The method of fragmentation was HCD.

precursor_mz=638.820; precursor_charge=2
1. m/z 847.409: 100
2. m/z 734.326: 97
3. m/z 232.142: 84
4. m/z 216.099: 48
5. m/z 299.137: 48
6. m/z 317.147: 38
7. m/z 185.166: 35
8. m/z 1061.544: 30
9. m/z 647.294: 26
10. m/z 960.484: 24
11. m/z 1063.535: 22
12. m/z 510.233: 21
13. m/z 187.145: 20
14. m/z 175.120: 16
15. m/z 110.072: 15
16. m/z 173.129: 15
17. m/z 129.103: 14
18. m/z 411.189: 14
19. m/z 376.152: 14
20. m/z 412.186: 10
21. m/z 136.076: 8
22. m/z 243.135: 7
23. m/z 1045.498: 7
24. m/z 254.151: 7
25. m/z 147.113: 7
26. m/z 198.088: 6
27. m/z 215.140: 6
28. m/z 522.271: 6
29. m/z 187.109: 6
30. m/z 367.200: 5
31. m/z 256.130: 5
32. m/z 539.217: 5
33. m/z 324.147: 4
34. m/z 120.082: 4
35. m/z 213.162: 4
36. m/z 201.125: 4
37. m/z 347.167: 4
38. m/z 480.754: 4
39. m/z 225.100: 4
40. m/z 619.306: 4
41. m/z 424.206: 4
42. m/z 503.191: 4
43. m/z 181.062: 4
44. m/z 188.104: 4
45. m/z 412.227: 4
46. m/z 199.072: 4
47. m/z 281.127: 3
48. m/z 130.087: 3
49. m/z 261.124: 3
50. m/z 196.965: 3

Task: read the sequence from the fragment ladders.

With m/z 638.820 and charge 2+, the precursor has a neutral mass of 1275.625 Da.

y ladder as read from the C-terminus, with water plus a proton (19.018) as the base:
y1 175.120: +156.102 = R
y2 232.142: +57.022 = G
y3 347.167: +115.025 = D
y4 510.233: +163.066 = Y
y5 647.294: +137.061 = H
y6 734.326: +87.032 = S
y7 847.409: +113.083 = L/I
y9 1061.544: +214.135 = a mass that would fit L/I + T
From the final y ion to the whole peptide (MH+): 215.09 = a mass that would fit N + T, or Q + S

The b ions, taken from the N-terminus, build up from a proton (1.007):
b2 216.099: +215.092 = a mass that would fit N + T, or Q + S
b3 317.147: +101.048 = T
b? 1045.498: +728.351 = a gap that this step does not resolve
Spacing between the final b ion and MH+ minus water: 213.12 = a mass that would fit G + R, or N + V

Joining the ladders at b 317.147 and y 847.409: 113.08 = L/I

From these steps alone: [gap 215.092]TLLSHYDGR. L = Leu or Ile.

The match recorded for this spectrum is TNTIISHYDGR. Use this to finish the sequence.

215.092: TN, 215.091 by calculation
Whole peptide: calculated 1275.621 Da, measured 1275.625.

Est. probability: 99%
Marked peaks:
y7: 847.409
y6: 734.326
y2: 232.142
b2: 216.099
b3-H2O: 299.137
b3: 317.147
y9: 1061.544
y5: 647.294
y4: 510.233
internal TI-CO: 187.145
y1: 175.120
imm H: 110.072
internal IS-CO: 173.129
imm Y: 136.076
b9: 1045.498
b2-H2O: 198.088
internal TI: 215.140
y9-H2O 2+: 522.271
y5 2+: 324.147
internal IS: 201.125
y3: 347.167
y8 2+: 480.754
internal SH: 225.100
y7 2+: 424.206
internal SHYD: 503.191
a2: 188.104
b2-NH3: 199.072